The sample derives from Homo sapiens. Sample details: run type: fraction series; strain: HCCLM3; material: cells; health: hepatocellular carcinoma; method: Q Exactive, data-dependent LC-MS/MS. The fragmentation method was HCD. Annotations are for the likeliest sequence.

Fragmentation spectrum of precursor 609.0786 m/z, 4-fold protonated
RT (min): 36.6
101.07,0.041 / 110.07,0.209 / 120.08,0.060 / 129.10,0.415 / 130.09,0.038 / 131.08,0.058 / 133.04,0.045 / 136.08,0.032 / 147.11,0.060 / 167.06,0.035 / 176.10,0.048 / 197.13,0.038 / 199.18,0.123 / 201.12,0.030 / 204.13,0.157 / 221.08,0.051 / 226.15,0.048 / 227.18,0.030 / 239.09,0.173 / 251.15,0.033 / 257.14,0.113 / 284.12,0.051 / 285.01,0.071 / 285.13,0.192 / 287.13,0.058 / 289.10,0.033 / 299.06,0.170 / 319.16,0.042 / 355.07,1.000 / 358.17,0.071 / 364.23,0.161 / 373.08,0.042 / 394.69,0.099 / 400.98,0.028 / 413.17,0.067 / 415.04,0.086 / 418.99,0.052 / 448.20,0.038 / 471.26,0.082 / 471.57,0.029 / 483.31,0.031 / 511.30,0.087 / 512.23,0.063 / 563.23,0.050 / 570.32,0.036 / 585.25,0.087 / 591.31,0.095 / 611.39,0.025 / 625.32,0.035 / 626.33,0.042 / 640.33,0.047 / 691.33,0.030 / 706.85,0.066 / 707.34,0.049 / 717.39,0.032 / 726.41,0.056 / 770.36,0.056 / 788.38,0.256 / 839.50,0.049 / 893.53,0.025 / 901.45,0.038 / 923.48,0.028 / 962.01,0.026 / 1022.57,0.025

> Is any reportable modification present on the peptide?
Yes. To report: deamidation on N20.

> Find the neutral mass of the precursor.
First m/z − 1.00728, then × 4: 2432.285 Da.

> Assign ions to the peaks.
immonium H at 110.07, immonium F at 120.08, y1-H2O+ at 129.10, y1-NH3+ at 130.09, y1+ at 147.11, a2+ at 199.18, y2+ at 204.13, b2+ at 227.18, internal-PGE at 284.12, y3+ at 319.16, b3+ at 364.23, y7++ at 394.69, internal-PGEE at 413.17, y4+ at 448.20, y13+++ at 471.57, a4+ at 483.31, b4+ at 511.30, internal-PGEEV at 512.23, y5+ at 563.23, internal-PKDEN[+0.9840] at 585.25, internal-PGEEVI at 625.32, y6+ at 691.33, y13++ at 706.85, b13++ at 717.39, y7-H2O+ at 770.36, y7+ at 788.38, b8+ at 893.53, y8+ at 901.45, y18++ at 962.01

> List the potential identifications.
LIHFPVSVKPGEEVIPKDEN[+0.9840]GK
Probability correct: 99%
Runners-up: nothing close

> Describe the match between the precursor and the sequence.
Calculated m/z 609.0811 implies an error of -4.0 ppm.

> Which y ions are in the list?
y1, y2, y3, y4, y5, y6, y7, y8, y13 and y18.

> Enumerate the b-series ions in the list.
b2, b3, b4, b8 and b13.

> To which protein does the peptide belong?
Aldo-keto reductase family 1 member C1 (AKR1C1, Q04828), residues 115 to 136; it is shared, with other genes numbering 1.